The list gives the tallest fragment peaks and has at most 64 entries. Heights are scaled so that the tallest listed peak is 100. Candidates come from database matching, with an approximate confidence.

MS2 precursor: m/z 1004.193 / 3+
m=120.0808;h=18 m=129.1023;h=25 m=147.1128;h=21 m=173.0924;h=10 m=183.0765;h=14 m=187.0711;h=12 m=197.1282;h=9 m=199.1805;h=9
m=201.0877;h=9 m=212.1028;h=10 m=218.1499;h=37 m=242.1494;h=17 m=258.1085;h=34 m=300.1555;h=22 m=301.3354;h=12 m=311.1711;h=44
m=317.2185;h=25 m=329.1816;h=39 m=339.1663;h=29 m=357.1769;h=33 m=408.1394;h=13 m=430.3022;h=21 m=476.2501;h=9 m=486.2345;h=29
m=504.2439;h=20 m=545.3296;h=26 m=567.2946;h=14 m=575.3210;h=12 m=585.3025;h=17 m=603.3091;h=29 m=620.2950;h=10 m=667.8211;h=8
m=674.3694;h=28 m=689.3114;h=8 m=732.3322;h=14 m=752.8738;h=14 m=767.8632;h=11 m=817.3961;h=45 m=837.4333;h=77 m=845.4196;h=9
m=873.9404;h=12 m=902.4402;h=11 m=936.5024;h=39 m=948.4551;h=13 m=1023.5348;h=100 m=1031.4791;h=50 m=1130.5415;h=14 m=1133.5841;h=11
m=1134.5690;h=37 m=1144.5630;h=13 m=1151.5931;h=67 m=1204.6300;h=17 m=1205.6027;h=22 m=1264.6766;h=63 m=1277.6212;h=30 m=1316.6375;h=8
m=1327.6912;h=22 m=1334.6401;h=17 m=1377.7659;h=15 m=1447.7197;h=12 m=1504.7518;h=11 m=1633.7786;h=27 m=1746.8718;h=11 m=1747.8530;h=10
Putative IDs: {"EAGVFVPRSFDELGEIIQSVYEDLVAK": "90%"}
Mods: none; Elemental formula: C137H212N32O44; Calculated monoisotopic mass: 3009.5335 Da; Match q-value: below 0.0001; Source protein: ATP-citrate synthase (Acly, Q91V92); Location: 771-797; Observed mass: 3009.557 Da; Order not shown by the fragments: E1-A2, P7-D11
Ions assigned: 120.0808 (immonium F), 129.1023 (y1-H2O), 147.1128 (y1), 173.0924 (a2), 183.0765 (b2-H2O), 187.0711 (internal GE), 197.1282 (internal VP), 201.0877 (b2), 218.1499 (y2), 242.1494 (internal IQ), 258.1085 (b3), 300.1555 (internal ELG), 317.2185 (y3), 329.1816 (a4), 339.1663 (b4-H2O), 357.1769 (b4), 408.1394 (internal YED), 430.3022 (y4), 476.2501 (a5), 486.2345 (b5-H2O), 504.2439 (b5), 545.3296 (y5), 567.2946 (y10-H2O(2+)), 575.3210 (a6), 585.3025 (b6-H2O), 603.3091 (b6), 667.8211 (b12(2+)), 674.3694 (y6), 732.3322 (internal PRSFDE), 752.8738 (b14(2+)), 817.3961 (b15(2+)), 837.4333 (y7), 873.9404 (b16(2+)), 936.5024 (y8), 1023.5348 (y9), 1133.5841 (y10-H2O), 1134.5690 (y10-NH3), 1151.5931 (y10), 1204.6300 (y21(2+)), 1205.6027 (b11), 1264.6766 (y11), 1316.6375 (b12-H2O), 1327.6912 (y23(2+)), 1334.6401 (b12), 1377.7659 (y12), 1447.7197 (b13), 1504.7518 (b14), 1633.7786 (b15), 1746.8718 (b16)

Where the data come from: Source species: Mus musculus. Sample details: strain: C57BL/10J; extract: SDS lysate, MED FASP LysC and trypsin digest. Enzymatic digestion was performed using trypsin. The peptide ions were fragmented by HCD; the mass spectrometer was Q Exactive HF.